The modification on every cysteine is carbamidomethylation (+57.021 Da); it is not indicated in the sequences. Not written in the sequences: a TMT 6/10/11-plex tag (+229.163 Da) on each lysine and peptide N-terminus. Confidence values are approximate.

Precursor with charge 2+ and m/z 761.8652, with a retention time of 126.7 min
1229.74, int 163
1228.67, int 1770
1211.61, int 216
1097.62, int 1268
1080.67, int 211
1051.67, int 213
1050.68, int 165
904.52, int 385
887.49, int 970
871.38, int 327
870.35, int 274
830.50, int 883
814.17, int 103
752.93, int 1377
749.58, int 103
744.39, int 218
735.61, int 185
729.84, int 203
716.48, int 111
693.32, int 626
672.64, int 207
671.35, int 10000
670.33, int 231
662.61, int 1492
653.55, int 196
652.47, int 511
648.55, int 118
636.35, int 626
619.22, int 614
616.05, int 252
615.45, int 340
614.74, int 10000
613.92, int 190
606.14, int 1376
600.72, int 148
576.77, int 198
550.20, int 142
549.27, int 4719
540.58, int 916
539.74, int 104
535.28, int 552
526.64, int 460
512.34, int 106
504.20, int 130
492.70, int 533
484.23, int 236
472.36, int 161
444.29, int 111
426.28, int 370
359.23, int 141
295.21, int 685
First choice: NCDPNGPLMLY
Posterior probability: 99%
Calculated mass: 1521.7159 Da
Precursor mass error: -0.0 ppm
Matched intensity: 23%
Cleavages seen: 5 of 10
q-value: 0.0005
Precursor neutral mass: 1521.716 Da
Cleavage: one end was not made by the enzyme
Order not fixed by the main ion series: N1-D3, P4-N5, P7-L8, L10-Y11
Peak identities:
295.21 y2
426.28 y3
619.22 b3
636.35 y5
693.32 y6
752.93 parent-H2O++
830.50 b5
870.35 b6-NH3
887.49 b6
904.52 y8
1080.67 b8-NH3
1097.62 b8
1211.61 b9-NH3
1228.67 b9
1229.74 b9 isotope

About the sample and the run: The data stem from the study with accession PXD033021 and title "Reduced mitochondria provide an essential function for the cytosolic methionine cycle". The material is from Paratrimastix pyriformis. The peptides come from proteins digested with trypsin. Instrument: Orbitrap Fusion (fragmentation by CID). Low-resolution MS/MS; allow 0.5 m/z on fragment masses.